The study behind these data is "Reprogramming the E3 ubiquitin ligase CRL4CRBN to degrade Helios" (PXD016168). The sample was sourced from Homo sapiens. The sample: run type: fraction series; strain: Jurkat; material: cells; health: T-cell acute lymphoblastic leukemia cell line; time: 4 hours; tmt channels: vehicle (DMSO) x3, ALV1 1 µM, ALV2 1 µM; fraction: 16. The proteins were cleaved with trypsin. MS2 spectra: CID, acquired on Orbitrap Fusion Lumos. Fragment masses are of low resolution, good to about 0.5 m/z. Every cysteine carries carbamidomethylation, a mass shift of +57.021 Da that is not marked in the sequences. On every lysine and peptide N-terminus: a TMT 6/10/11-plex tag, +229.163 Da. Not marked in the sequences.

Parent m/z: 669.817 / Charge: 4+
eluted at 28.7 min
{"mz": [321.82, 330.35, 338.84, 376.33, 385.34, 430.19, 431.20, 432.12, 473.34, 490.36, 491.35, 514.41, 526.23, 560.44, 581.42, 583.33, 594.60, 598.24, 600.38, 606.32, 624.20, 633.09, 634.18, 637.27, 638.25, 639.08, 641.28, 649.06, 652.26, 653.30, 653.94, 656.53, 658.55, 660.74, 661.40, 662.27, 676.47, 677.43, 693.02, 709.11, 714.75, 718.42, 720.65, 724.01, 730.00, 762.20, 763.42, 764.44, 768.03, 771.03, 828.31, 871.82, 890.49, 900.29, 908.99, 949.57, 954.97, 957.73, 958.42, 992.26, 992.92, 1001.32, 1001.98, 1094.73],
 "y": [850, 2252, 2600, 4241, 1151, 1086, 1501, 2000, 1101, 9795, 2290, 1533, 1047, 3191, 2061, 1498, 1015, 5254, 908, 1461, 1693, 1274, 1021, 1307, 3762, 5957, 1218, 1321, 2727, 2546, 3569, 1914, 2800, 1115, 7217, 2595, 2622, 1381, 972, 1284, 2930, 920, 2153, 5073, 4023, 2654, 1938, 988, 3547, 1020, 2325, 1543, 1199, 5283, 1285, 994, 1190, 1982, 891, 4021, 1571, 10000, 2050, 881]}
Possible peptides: {"ESHWEENRNEN[Deamidated]SGNSWNK": "about even, 50%", "ESHWEENRN[Deamidated]ENSGNSWNK": "less likely, 30%", "ESHWEEN[Deamidated]RNENSGNSWNK": "less likely, 15%"}
Localization is not certain.
Observed mass: 2675.239 Da
Peaks accounted for under the best match:
338.84 → y3²⁺
376.33 → y1
385.34 → b4²⁺
473.34 → y2-NH3
490.36 → y2
491.35 → y2 M+1
514.41 → b6²⁺ or b10³⁺
583.33 → b3
639.08 → b14³⁺
676.47 → y3
677.43 → y3 M+1
730.00 → b16³⁺
771.03 → b10²⁺
828.31 → b11²⁺
871.82 → b12²⁺
900.29 → b13²⁺
957.73 → b14²⁺
1001.32 → b15²⁺